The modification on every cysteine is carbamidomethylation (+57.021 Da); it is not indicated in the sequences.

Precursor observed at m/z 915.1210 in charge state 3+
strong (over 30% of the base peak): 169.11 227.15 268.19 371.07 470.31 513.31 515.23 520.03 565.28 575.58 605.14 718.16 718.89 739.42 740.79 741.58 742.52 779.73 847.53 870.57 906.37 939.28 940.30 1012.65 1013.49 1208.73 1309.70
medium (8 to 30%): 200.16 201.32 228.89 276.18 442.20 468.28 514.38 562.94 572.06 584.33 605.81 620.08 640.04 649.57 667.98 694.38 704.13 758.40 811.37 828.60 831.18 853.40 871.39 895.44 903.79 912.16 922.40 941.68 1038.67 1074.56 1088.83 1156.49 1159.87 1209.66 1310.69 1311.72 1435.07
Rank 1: [Carbamyl]-RIAEPEAEVEAAPEPVAAEPEPAAEK (likely)
Fragment ions:
| m/z | ion |
|---|---|
| 520.03 | b9^2 |
| 939.28 | b8 |
| 605.14 | y12^2 |
| 515.23 | y5 |
| 513.31 | b4 |
| 741.58 | y7 |
| 470.31 | b8^2 |
| 1309.70 | b12 |
| 870.57 | y8 |
| 1012.65 | y10 |
| 718.16 | y14^2 |
| 1013.49 | y10 M+1 |
| 1208.73 | y12 |
| 739.42 | b6 |
| 584.33 | b10^2 |
| 1310.69 | b12 M+1 |
| 704.13 | b13^2 |
| 922.40 | b8-17 |
| 853.40 | y17^2 or y8-17 |
| 620.08 | b11^2 |
| 514.38 | b4 M+1 |
| 1209.66 | y12 M+1 |
| 276.18 | y2 |
| 1038.67 | b9 |
| 941.68 | y9 |
| 200.16 | b1 |
| 871.39 | y8 M+1 |

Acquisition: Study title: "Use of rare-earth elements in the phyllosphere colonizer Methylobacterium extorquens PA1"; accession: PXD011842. Taxonomy: Methylorubrum extorquens PA1. Experimental condition: strain: PA1; material: bacterial cells. Proteins were subjected to digestion with trypsin. Mass spectrometer: Orbitrap Fusion. Fragmentation method: HCD. Fragments were measured at unit resolution, so match them within 0.5 m/z.